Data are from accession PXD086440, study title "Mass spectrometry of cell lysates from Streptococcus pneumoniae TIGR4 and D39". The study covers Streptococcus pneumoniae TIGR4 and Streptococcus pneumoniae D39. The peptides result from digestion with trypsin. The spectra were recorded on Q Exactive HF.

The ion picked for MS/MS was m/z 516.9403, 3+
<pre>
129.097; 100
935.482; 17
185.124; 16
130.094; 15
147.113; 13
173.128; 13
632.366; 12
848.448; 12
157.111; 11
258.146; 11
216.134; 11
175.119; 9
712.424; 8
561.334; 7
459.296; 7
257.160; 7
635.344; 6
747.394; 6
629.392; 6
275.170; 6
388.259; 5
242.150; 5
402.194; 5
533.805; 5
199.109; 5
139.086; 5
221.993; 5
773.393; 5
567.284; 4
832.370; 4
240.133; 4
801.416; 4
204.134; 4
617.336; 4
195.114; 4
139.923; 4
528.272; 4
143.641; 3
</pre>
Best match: SKADQDKM[Oxidation]GIALQK
Posterior probability: 0.99
Runners-up: nothing close
Modified residues: oxidation on M8
Molecular formula: C64H113N19O23S
Backbone bonds with an ion: 8 of 13
Protein's organism: Streptococcus pneumoniae
Measured neutral mass: 1547.799 Da
Ions assigned: y1 = 147.113, b2-NH3 = 199.109, b2 = 216.134, y2-H2O = 257.160, y2-NH3 = 258.146, y2 = 275.170, y3 = 388.259, b4 = 402.194, y4 = 459.296, y6 = 629.392, b7 = 773.393